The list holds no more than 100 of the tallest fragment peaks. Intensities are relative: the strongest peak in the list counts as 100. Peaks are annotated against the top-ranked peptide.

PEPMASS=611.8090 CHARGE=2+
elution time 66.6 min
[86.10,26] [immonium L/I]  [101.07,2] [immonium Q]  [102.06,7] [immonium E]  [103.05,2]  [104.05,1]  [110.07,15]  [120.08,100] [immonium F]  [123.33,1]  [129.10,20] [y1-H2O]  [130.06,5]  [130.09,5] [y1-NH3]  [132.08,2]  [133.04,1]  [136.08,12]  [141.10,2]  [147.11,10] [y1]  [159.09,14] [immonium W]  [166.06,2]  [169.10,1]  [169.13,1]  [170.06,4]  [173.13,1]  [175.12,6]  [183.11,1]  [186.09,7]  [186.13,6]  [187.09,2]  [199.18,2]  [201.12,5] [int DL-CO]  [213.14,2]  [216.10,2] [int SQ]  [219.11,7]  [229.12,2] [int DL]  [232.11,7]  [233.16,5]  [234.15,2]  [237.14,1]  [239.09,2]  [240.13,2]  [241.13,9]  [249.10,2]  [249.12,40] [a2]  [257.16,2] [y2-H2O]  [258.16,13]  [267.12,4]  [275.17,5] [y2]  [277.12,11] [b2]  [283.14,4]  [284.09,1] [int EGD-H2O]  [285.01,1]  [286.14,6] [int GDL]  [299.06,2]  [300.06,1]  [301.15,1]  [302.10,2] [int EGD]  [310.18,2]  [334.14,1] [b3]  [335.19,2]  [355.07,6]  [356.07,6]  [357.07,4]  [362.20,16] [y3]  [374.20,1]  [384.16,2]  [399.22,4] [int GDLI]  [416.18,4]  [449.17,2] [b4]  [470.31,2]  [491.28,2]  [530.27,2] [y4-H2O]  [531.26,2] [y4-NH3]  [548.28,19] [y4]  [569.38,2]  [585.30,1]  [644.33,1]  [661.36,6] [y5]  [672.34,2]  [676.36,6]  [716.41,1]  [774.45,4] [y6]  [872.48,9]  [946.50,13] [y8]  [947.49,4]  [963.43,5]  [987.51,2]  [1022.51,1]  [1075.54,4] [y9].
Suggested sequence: FEGDLIWSQK - very high
Modified residues: none | Calculated monoisotopic mass: 1221.6030 Da | Precursor mass error: +0.4 ppm | Share of listed intensity explained: 62% | Cleavages seen: 9 of 9 | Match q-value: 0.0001 | Organism: Dreissena polymorpha | Measured neutral mass: 1221.603 Da

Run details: Sample species: Dreissena polymorpha. The proteins were cleaved with trypsin. The peptides were measured on Q Exactive HF.